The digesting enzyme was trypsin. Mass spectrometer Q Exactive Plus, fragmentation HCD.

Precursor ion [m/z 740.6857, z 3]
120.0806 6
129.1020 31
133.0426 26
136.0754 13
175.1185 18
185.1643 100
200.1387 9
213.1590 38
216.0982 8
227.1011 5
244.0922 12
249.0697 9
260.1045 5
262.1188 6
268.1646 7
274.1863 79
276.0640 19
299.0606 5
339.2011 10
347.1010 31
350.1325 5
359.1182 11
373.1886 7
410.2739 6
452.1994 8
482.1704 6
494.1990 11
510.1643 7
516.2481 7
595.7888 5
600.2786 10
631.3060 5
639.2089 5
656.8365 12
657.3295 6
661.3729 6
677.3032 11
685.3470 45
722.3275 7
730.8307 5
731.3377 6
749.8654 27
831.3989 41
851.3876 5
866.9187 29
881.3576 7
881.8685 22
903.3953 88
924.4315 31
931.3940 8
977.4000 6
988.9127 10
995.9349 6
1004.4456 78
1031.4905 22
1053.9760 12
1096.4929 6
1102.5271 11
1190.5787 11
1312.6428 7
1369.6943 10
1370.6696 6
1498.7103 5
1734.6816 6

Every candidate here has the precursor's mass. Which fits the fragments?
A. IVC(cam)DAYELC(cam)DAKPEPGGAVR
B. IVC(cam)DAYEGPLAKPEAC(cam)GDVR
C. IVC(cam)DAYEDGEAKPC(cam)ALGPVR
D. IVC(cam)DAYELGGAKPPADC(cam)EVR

IVC(cam)DAYEGPLAKPEAC(cam)GDVR (B). Matching the b and y ions to the spectrum gives 14 for A, 19 for B, 14 for C and 14 for D.

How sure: secure
Interpreted peaks:
ion	m/z
Imm-C(cam)	133.0426
Imm-Y	136.0754
y1	175.1185
a2	185.1643
internal-AK	200.1387
b2	213.1590
internal-PE	227.1011
internal-VC(cam)	260.1045
internal-GPL	268.1646
y2	274.1863
internal-C(cam)D	276.0640
internal-GPLA	339.2011
internal-C(cam)DA	347.1010
internal-DAY	350.1325
b3	373.1886
internal-PLAK	410.2739
y8++	452.1994
internal-C(cam)DAY	510.1643
y9++	516.2481
y12++	656.8365
y6	677.3032
y13++	685.3470
y14++	749.8654
y15++	831.3989
y16++	866.9187
y8	903.3953
y17++	924.4315
y18-NH3++	995.9349
y18++	1004.4456
y9	1031.4905
y19++	1053.9760
y10	1102.5271
y13	1369.6943